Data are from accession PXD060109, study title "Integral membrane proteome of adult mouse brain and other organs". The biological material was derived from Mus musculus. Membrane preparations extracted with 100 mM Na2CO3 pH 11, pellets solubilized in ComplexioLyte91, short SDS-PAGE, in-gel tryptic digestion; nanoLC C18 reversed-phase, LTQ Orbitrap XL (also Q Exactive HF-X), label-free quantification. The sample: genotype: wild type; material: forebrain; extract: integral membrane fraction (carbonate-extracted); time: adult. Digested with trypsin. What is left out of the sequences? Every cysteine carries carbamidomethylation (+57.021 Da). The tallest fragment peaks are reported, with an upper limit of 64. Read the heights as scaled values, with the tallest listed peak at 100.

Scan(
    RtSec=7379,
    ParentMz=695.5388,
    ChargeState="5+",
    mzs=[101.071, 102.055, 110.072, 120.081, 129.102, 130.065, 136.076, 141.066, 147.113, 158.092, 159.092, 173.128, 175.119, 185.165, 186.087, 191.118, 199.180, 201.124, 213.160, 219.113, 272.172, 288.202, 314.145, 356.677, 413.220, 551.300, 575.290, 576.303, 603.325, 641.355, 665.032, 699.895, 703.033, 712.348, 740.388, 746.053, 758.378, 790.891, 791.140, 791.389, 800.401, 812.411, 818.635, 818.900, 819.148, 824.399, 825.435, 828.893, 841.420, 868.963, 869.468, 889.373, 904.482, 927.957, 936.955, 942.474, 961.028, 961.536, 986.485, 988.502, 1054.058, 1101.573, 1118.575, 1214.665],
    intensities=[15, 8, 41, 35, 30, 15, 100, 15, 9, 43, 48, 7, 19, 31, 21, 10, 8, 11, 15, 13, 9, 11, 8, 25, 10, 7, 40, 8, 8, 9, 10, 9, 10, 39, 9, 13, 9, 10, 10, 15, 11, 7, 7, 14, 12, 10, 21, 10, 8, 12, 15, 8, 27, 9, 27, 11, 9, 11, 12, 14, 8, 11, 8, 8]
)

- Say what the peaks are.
  y1	175.119
y6	575.290
y7	712.348
y7 2+	356.677
y8	825.435
y8 2+	413.220
y9	988.502
y10	1101.573
y10 2+	551.300
y11	1214.665
y13 2+	699.895
y16 2+	868.963
y17 2+	904.482
y17 3+	603.325
y18 2+	961.028
y20 2+	1054.058
y20 3+	703.033
y21 2+	1118.575
y21 3+	746.053
y22 3+	800.401
b2	186.087
b3	314.145
b8	889.373
a2	158.092
imm. Q	101.071
imm. E	102.055
imm. H	110.072
imm. Y	136.076
imm. W	159.092
y16 2+ iso1	869.468
y18 2+ iso1	961.536

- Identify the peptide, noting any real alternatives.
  {"NAQGKDQM(ox)WYEDALASNHAIILYLHGNAGTR": 0.99}

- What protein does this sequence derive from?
  Lysophosphatidylserine lipase ABHD12 (Abhd12, Q99LR1), residues 151 to 181.

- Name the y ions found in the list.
  y1, y6, y7, y8, y9, y10, y11, y13, y16, y17, y18, y20, y21 and y22.